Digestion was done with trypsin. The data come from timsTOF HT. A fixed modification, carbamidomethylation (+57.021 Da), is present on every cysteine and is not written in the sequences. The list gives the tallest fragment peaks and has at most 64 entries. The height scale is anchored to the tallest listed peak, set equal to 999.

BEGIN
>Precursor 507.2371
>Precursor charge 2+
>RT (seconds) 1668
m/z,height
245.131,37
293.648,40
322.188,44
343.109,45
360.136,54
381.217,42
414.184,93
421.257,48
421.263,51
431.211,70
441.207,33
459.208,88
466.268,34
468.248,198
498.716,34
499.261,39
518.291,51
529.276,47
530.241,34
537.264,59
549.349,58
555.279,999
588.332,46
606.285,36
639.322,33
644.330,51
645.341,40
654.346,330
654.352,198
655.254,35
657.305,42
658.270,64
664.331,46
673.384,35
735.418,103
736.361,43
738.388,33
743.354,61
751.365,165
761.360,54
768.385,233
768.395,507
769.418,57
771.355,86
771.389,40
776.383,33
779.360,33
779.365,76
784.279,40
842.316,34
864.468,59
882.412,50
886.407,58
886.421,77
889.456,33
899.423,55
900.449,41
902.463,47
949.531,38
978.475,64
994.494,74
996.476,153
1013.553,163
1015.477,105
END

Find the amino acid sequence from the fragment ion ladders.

Precursor (2+) at m/z 507.2371: neutral mass 1012.460 Da.

We read the y series from the C-terminus, starting from water plus a proton (19.018):
y? 381.217: +362.199 = residues not identified by this step
y? 468.248: +87.031 = S
y? 555.279: +87.031 = S
y? 654.346: +99.067 = V
y? 768.385: +114.039 = N
y? 899.423: +131.038 = M
The last y ion falls 114.04 short of MH+, which corresponds to a gap consistent with N, or G + G

From a start of one proton (1.007), the b ions read from the N-terminal end:
b? 360.136: +359.129 = residues not identified by this step
b? 459.208: +99.072 = V

That gives <gap 114.04>MNVSS<gap 362.199>; these steps do not settle the rest.

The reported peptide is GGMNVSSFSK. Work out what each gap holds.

114.04: GG, 114.043 by calculation
362.199: FSK, 362.195 by calculation
Calculated mass 1012.465 Da; observed 1012.460 Da.

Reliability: strong
Fragment matches: 381.217 [y(3) +FSK] | 468.248 [y(4) +S] | 555.279 [y(5) +S] | 654.346 [y(6) +V] | 768.385 [y(7) +N] | 899.423 [y(8) +M] | 360.136 [b(4)] | 459.208 [b(5) +V] | 537.264 [y(5)-H2O] | 751.365 [y(7)-NH3] | 882.412 [y(8)-NH3] | 441.207 [y(8)-H2O++] | 343.109 [b(4)-NH3] | 431.211 [a(5)]